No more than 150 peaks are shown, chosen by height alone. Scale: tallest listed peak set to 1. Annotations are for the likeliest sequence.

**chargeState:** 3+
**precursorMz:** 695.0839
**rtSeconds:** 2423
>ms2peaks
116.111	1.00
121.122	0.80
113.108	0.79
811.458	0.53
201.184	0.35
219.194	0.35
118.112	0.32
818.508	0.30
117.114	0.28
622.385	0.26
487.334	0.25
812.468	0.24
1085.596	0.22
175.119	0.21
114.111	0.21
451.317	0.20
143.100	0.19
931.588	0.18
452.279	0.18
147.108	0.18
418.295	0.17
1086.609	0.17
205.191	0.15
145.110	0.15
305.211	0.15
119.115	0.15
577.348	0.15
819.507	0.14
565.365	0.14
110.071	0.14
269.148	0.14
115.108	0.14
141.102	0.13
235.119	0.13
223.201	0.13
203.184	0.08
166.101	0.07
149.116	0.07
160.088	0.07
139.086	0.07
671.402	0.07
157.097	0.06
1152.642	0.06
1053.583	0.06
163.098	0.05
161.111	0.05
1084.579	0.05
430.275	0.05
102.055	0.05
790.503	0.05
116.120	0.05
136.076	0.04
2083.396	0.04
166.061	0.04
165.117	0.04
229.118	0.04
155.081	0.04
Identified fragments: 175.119 -> y1 +R; 430.275 -> y4 +AAL; 577.348 -> y5 +F; 811.458 -> y7 +PH; 1053.583 -> y9 +EI; 1152.642 -> y10 +V; 452.279 -> b1 +[+304.2054]-F; 565.365 -> b2 +L; 622.385 -> b3 +G; 818.508 -> b5 +PV; 931.588 -> b6 +I; 102.055 -> immonium E; 110.071 -> immonium H; 305.211 -> whole tag; 113.108 -> reporter; 114.111 -> reporter; 115.108 -> reporter; 116.111 -> reporter; 116.120 -> reporter; 117.114 -> reporter; 118.112 -> reporter; 119.115 -> reporter; 121.122 -> reporter; 812.468 -> y7 13C; 819.507 -> b5 13C
Sequence: [+304.2054]-FLGPVIVEIPHFAALR - 99%
Chemical formula: C94[13C]7H159N24[15N]O22
Calculated monoisotopic mass: 2082.2297 Da
Backbone bonds with an ion: 10 of 15
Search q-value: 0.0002
Protein match: Ankyrin 2 (ANK2, A0A3Q1ESW6)
Location: 1024-1039
Precursor neutral mass: 2082.230 Da
Residues whose order the peaks leave open: P4-V5, E8-I9, P10-H11, A13-L15

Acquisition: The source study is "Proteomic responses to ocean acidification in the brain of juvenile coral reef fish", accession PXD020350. Sampled organism(s): Acanthochromis polyacanthus. Experimental condition: material: whole brain; time: juvenile, 5 weeks old; extract: protein, tryptic peptides, SCX fractionated; mixed channels: control and elevated CO2 (short-term, long-term, inter-generational) for sensitive and tolerant parental phenotypes. Proteins were digested with trypsin. These spectra were measured on Q Exactive HF.